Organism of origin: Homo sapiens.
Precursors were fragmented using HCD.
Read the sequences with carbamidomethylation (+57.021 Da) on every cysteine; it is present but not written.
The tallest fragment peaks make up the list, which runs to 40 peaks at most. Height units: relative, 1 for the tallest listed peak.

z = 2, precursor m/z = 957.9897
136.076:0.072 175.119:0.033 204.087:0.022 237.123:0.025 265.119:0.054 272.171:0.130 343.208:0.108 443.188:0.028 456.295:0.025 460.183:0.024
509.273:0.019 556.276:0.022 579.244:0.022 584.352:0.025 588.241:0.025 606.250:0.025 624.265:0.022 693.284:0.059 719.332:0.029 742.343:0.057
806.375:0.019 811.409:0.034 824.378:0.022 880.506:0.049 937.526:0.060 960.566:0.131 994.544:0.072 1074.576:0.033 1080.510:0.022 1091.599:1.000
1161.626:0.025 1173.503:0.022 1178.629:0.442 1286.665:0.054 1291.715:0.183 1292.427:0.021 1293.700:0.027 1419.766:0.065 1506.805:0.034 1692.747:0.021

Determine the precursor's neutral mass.
1913.965 Da, found by subtracting 1.00728 from the m/z and multiplying the difference by 2.

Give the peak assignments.
1091.599,y11
1178.629,y12
1291.715,y13
272.171,y2
343.208,y3
994.544,y10
136.076,imm Y
1419.766,y15
937.526,y9
265.119,b2
880.506,y8
1506.805,y16
175.119,y1
1074.576,y11-NH3
719.332,b8-H2O
606.250,b7-H2O
456.295,y4
237.123,a2
584.352,y5
824.378,b9
624.265,b7
806.375,b9-H2O

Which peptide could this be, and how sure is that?
1. YTGSSGALSPGGPQAQIAPR: high

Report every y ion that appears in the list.
y1, y2, y3, y4, y5, y8, y9, y10, y11, y12, y13, y15 and y16.